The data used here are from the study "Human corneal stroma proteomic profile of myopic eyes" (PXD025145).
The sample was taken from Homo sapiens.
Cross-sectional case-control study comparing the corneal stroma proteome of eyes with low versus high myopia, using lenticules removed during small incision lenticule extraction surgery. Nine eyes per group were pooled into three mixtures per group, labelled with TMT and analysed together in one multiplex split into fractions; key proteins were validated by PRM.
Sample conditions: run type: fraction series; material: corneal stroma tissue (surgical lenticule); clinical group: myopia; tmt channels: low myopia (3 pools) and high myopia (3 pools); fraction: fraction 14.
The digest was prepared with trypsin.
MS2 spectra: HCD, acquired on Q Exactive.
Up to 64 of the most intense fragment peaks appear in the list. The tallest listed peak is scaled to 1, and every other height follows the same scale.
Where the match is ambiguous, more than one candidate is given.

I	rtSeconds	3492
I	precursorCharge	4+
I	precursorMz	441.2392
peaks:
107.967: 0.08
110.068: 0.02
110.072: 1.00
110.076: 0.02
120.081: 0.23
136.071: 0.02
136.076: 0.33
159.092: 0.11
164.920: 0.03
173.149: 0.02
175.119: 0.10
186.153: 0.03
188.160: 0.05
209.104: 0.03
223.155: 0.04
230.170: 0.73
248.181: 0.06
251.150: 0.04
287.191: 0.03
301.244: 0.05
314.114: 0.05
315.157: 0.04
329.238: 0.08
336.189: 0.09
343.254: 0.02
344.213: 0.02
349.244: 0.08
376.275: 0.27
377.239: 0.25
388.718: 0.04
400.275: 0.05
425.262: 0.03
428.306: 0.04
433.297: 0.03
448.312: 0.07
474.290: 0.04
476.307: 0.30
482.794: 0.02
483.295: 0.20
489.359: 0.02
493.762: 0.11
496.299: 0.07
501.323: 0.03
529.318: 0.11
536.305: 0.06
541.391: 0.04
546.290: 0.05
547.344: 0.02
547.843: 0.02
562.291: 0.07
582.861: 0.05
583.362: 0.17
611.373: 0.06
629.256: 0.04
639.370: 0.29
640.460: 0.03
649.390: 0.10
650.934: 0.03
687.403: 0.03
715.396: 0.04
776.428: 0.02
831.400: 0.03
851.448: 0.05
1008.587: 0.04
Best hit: [TMT6plex]-FVYHLSDLC[Carbamidomethyl]K[TMT6plex] and a sodium ion in place of a proton (+21.982 Da), position not fixed by the fragments
Match probability: 0.90
Runners-up: none
Protein: Immunoglobulin J chain (JCHAIN, P01591); Protein positions: 83-92; Organism: Homo sapiens; Precursor neutral mass: 1760.928 Da
Interpreted peaks: 110.072 [imm H]; 120.081 [imm F]; 136.076 [imm Y]; 223.155 [int(HL-CO)]; 230.170 [tag ion]; 251.150 [int(HL)]; 349.244 [a1]; 376.275 [y1]; 377.239 [b1]; 388.718 [b4^2]; 448.312 [a2]; 476.307 [b2]; 493.762 [y6^2]; 536.305 [y2]; 562.291 [y7^2]; 611.373 [a3]; 639.370 [b3]; 649.390 [y3]; 776.428 [b4]